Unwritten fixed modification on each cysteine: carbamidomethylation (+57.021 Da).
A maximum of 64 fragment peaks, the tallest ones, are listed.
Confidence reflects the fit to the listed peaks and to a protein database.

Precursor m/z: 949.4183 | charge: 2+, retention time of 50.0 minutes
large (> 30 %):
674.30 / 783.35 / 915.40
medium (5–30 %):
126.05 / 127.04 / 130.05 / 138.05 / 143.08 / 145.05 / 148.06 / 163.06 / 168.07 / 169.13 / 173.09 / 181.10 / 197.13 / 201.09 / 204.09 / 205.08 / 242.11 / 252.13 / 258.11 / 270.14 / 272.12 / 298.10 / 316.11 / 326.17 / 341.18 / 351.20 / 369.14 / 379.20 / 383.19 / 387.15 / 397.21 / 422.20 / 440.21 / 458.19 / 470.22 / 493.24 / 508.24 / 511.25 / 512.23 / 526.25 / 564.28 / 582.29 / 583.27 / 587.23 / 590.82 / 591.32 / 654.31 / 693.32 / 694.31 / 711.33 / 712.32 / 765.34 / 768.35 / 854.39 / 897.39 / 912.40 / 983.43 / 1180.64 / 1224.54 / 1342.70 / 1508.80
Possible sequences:
1) EAPVEGEAAEPGSPTAAEGE (0.99)
PTMs: none; Formula: C78H120N20O35; Calculated monoisotopic mass: 1896.8225 Da; Precursor error: -0.2 ppm; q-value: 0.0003; Species: Bos taurus; Residues whose order the peaks leave open: E1-A2, P3-V4, P11-S13, P14-E18
Peak assignments:
  148.06 y1
  205.08 y2
  674.30 y7
  915.40 y10
  201.09 b2
  397.21 b4
  526.25 b5
  583.27 b6
  712.32 b7
  783.35 b8
  854.39 b9
  983.43 b10
  1224.54 b13
  130.05 y1-18
  316.11 y3-18
  387.15 y4-18
  458.19 y5-18
  897.39 y10-18
  379.20 b4-18
  508.24 b5-18
  694.31 b7-18
  765.34 b8-18
  173.09 a2
  270.14 a3
  143.08 int AA
  169.13 int PV-28
  197.13 int PV
  242.11 int PGS
  258.11 int GEA
  272.12 int EAA
  326.17 int PVE
  341.18 int PTAA
  383.19 int PVEG
  440.21 int PGSPT
  470.22 int PTAAE
  511.25 int PGSPTA
  512.23 int PVEGE

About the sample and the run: The biological material was derived from Bos taurus. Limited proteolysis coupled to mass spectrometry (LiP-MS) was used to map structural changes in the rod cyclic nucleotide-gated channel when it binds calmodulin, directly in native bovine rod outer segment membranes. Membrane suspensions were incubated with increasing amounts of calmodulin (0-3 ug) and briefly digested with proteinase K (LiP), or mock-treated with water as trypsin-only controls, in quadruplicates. Rod outer segments in LiP buffer, calmodulin titration, 5 min proteinase K or water, boiled, deoxycholate, TCEP/iodoacetamide, trypsin/Lys-C, C18 cleanup; Easy-nLC 1200 C18 120 min gradient, Orbitrap Exploris 480, 41-window DIA; pooled DDA for library. Sample conditions: material: rod outer segment membranes. The protein sample was treated with trypsin for digestion. Instrument = Orbitrap Exploris 480; fragmentation = HCD.